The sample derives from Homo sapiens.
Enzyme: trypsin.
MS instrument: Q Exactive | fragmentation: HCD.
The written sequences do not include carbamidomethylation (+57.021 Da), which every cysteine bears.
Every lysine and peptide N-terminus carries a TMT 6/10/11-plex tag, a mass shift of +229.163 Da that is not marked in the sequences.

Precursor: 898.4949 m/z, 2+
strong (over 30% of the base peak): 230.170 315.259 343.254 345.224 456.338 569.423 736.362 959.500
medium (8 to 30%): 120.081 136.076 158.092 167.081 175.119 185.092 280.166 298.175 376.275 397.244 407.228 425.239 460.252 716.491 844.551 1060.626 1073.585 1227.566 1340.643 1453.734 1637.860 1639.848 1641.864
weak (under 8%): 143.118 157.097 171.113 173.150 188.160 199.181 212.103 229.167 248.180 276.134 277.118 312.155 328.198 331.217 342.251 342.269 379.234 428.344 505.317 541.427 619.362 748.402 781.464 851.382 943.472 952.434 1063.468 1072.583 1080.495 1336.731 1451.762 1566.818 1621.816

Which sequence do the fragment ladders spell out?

For precursor m/z 898.4949 and charge 2+: neutral mass 1794.975 Da.

The y series goes from the C-terminus, and its starting value is water plus a proton (19.018):
y1 175.119: +156.101 = R
y3 345.224: +170.105 = a gap consistent with A + V, or G + L/I
y4 460.252: +115.028 = D
y6 736.362: +276.110 = a gap consistent with E + F
y7 851.382: +115.020 = D
y8 952.434: +101.052 = T
y9 1080.495: +128.061 = Q
y10 1227.566: +147.071 = F
y11 1340.643: +113.077 = L/I
y12 1453.734: +113.091 = L/I
Last y ion to MH+: 342.25 = L/I with the terminal +229.16

Reading the b ions from the N-terminus, with a proton (1.007) as the start:
b1 343.254: +342.247 = L/I with the terminal +229.16
b2 456.338: +113.084 = L/I
b3 569.423: +113.085 = L/I
b4 716.491: +147.068 = F
b5 844.551: +128.060 = Q
b7 1060.626: +216.075 = a gap consistent with D + T, or E + S
b9 1336.731: +276.105 = a gap consistent with E + F
b10 1451.762: +115.031 = D
The whole peptide (MH+ - H2O) lies 326.21 above the last b ion, matching unidentified residues

These steps get as far as LLLFQTD[gap 276.105]D[gap 170.105]R, leaving the gaps open. L = Leu or Ile.

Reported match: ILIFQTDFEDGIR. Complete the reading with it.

- FE: calculated 276.111, observed 276.105
- GI: calculated 170.106, observed 170.105
The peptide's calculated mass is 1794.972 Da.

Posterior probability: 99%
Ion assignments:
175.12,y1
345.22,y3
460.25,y4
736.36,y6
851.38,y7
952.43,y8
1080.50,y9
1227.57,y10
1340.64,y11
1453.73,y12
343.25,b1
456.34,b2
569.42,b3
716.49,b4
844.55,b5
1060.63,b7
1336.73,b9
1451.76,b10
158.09,y1-NH3
328.20,y3-NH3
1063.47,y9-NH3
315.26,a1
428.34,a2
541.43,a3
143.12,internal GI-CO
171.11,internal GI
276.13,internal FQ
277.12,internal FE
120.08,Imm-F
230.17,whole tag